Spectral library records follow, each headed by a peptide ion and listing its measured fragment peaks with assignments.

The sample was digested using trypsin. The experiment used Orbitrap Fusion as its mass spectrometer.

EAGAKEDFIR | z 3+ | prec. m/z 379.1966
> 110.071,6
> 120.081,74 = imm(F)
> 129.066,6 = internal AG
> 129.102,100
> 130.086,7
> 136.076,5
> 144.102,8
> 147.113,10
> 155.081,71
> 158.092,7 = y1-NH3
> 159.113,7
> 173.092,9 = a2
> 173.425,11
> 175.119,42 = y1
> 183.076,29 = b2-H2O
> 200.139,10 = internal AK
> 218.139,4 = y3++
> 235.658,9
> 240.135,4
> 248.161,4
> 249.673,5
> 250.175,7
> 253.165,5
> 257.162,4 = internal GAK
> 271.177,10 = y2-NH3
> 272.173,5
> 283.141,4
> 288.203,48 = y2
> 305.183,6
> 330.682,11
> 339.687,6
> 357.224,4
> 362.203,7
> 369.226,7
> 369.730,12
> 373.172,5 = internal KED
> 386.207,13
> 395.709,22 = y6-NH3++
> 399.235,8
> 404.221,37 = y6++
> 418.205,7
> 419.224,31
> 430.734,6 = y7-H2O++
> 435.271,44 = y3
> 439.740,14 = y7++
> 450.731,5
> 459.245,20 = y8-H2O++
> 468.250,63 = y8++
> 470.307,8
> 498.304,13
> 499.339,6
> 501.229,8
> 503.769,10 = y9++
> 531.285,4
> 541.344,12
> 550.296,36 = y4
> 566.291,12
> 568.269,6 = b6-H2O
> 569.340,26
> 661.330,19 = y5-H2O
> 679.339,77 = y5
> 683.298,15 = b7-H2O
> 724.352,5
> 807.434,14 = y6
Assignment confidence: firm

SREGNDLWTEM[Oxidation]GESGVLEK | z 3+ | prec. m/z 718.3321
> 159.091,34 = imm(W)
> 171.112,11
> 173.448,100
> 187.144,33
> 191.118,14
> 201.124,9
> 215.139,8
> 258.145,8 = y2-H2O
> 272.160,11
> 389.240,18 = y3
> 482.832,8
> 505.197,46
> 545.331,13 = y5
> 551.311,12
> 573.324,25
> 616.290,8
> 622.269,11
> 632.362,20 = y6
> 659.278,58 = b6
> 665.351,9
> 669.303,8
> 674.367,18
> 676.643,9
> 676.982,13
> 682.657,24
> 682.986,42
> 691.320,13 = y12++
> 697.008,11
> 712.333,12 = precursor-H2O+++
> 753.572,9
> 761.405,14 = y7
> 766.378,9
> 772.360,71 = b7
> 775.416,36
> 792.391,8
> 801.601,10
> 801.849,15
> 802.100,12
> 818.428,51 = y8
> 830.120,9
> 830.381,9
> 837.402,17
> 855.387,10
> 860.415,9
> 886.438,17
> 901.462,11 = y9-CH4SO
> 912.401,9
> 914.431,11
> 930.436,12
> 936.419,10
> 958.440,43 = b8
> 965.459,36 = y9
> 982.759,9
> 984.441,11
> 1003.463,16
> 1004.443,9
> 1059.485,14 = b9
> 1068.451,8
> 1069.138,12
> 1069.798,8
> 1094.500,18 = y10
> 1131.560,11 = y11-CH4SO
> 1188.517,15 = b10
> 1195.545,28 = y11
Assignment confidence: firm

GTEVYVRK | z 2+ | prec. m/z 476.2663
> 102.055,16 = imm(E)
> 110.071,11
> 113.071,8
> 129.102,17 = y1-H2O
> 130.050,3
> 130.086,4 = y1-NH3
> 131.081,24 = a2
> 136.075,5 = imm(Y)
> 141.065,28 = b2-H2O
> 147.112,9 = y1
> 159.076,26 = b2
> 173.426,8
> 175.119,4
> 183.113,5
> 201.123,9 = internal EV-CO
> 203.103,3 = internal TE-CO
> 223.155,6
> 229.118,5 = internal EV
> 231.097,5 = internal TE
> 242.113,6
> 251.150,5
> 270.108,47 = b3-H2O
> 274.187,3
> 283.177,5 = y4++
> 288.119,24 = b3
> 303.214,12 = y2
> 332.711,6 = y5++
> 341.184,3
> 359.193,4 = a4
> 369.177,5 = b4-H2O
> 382.215,8
> 387.187,7 = b4
> 388.227,40 = y6-H2O++
> 390.234,3
> 397.232,17 = y6++
> 402.282,22 = y3
> 419.238,3 = internal YVR
> 424.759,7
> 426.738,5
> 436.735,11
> 437.246,17
> 438.756,6
> 445.250,3
> 447.756,11 = y7++
> 458.256,8
> 458.752,12
> 467.261,30 = precursor-H2O++
> 518.310,3 = internal VYVR
> 536.320,8
> 548.319,3 = y4-NH3
> 565.346,100 = y4
> 647.364,5
> 664.414,68 = y5
> 666.368,3
> 682.365,3
> 701.359,6
> 706.357,3
> 723.389,3
> 775.445,8 = y6-H2O
> 776.439,4
> 793.456,46 = y6
> 805.421,5 = b7
> 814.441,5
> 823.437,3
Assignment confidence: firm

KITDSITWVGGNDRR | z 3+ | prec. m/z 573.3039
> 143.118,3
> 147.112,2
> 157.133,7
> 166.113,11 = y2++
> 173.451,6
> 175.118,4 = y1
> 185.128,6
> 187.143,2
> 197.165,7
> 199.180,3
> 200.102,2
> 224.174,3 = b2-H2O
> 225.160,2 = b2-NH3
> 233.167,2
> 242.185,4 = b2
> 331.220,9 = y2
> 374.242,2
> 471.756,3
> 474.271,4
> 480.253,4
> 480.764,6
> 508.241,2
> 522.911,5
> 530.766,5 = y9++
> 537.305,6
> 561.630,3
> 563.740,3
> 567.302,5 = precursor-H2O+++
> 567.630,15 = precursor-NH3+++
> 587.309,3 = y10++
> 602.363,4
> 604.300,2
> 604.656,2
> 630.827,27 = y11++
> 657.314,4 = y6-NH3
> 658.341,5
> 674.339,2 = y6
> 688.341,11 = y12++
> 715.441,2
> 716.461,2
> 716.855,3
> 729.858,4 = y13-H2O++
> 737.398,2
> 737.904,4
> 738.864,100 = y13++
> 750.389,3
> 756.379,2 = y7-NH3
> 766.435,2
> 773.401,2 = y7
> 786.401,3 = y14-H2O++
> 793.422,2
> 795.406,47 = y14++
> 800.401,4
> 800.909,7
> 801.936,3
> 804.397,2
> 805.410,3
> 831.477,4
> 850.448,6
> 918.489,4
> 919.457,3
> 959.512,3
> 960.517,7
> 1387.669,2 = b13
Assignment confidence: firm